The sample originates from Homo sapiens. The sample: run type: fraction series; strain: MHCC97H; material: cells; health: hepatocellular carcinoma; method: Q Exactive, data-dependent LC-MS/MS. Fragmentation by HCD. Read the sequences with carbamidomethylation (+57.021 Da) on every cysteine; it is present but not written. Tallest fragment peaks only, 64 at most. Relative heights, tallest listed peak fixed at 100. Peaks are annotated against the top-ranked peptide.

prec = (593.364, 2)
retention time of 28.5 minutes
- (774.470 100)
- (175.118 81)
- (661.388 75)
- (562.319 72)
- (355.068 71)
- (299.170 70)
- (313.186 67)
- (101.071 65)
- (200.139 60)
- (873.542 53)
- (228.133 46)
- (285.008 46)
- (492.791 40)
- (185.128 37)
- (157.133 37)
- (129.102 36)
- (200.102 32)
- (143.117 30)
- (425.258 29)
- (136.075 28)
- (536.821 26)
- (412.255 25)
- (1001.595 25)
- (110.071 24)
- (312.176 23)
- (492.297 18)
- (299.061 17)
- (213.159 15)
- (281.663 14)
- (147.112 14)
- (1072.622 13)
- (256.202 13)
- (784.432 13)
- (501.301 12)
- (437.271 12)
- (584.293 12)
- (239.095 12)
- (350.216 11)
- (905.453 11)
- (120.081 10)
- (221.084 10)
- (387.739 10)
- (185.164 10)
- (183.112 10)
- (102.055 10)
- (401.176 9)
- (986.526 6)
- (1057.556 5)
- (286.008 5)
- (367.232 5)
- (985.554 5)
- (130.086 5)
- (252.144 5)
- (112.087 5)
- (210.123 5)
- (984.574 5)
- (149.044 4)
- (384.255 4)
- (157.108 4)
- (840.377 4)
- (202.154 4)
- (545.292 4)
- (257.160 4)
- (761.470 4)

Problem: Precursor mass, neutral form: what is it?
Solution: 1184.713 Da, which is the difference m/z − 1.00728 multiplied by 2.

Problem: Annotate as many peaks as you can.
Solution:
- 175.118: y1 +R
- 312.176: y2 +H
- 425.258: y3 +L
- 562.319: y4 +H
- 661.388: y5 +V
- 774.470: y6 +L
- 387.739: y6^2
- 873.542: y7 +V
- 437.271: y7^2
- 1001.595: y8 +Q
- 501.301: y8^2
- 1072.622: y9 +A
- 536.821: y9^2
- 185.128: b2 +IA
- 313.186: b3 +Q
- 412.255: b4 +V
- 761.470: b7 +LVH
- 157.108: y1-H2O
- 545.292: y4-NH3
- 984.574: y8-NH3
- 492.791: y8-NH3^2
- 157.133: a2
- 185.164: internal VL-CO
- 200.102: internal AQ
- 200.139: internal QV-CO
- 213.159: internal VL
- 228.133: internal QV
- 299.170: internal AQV
- 350.216: internal LVH
- 101.071: immonium Q
- 110.071: immonium H
- 112.087: immonium R-NH3

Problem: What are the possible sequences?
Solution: IAQVLVHLHR
ID confidence: confident
Runners-up: none close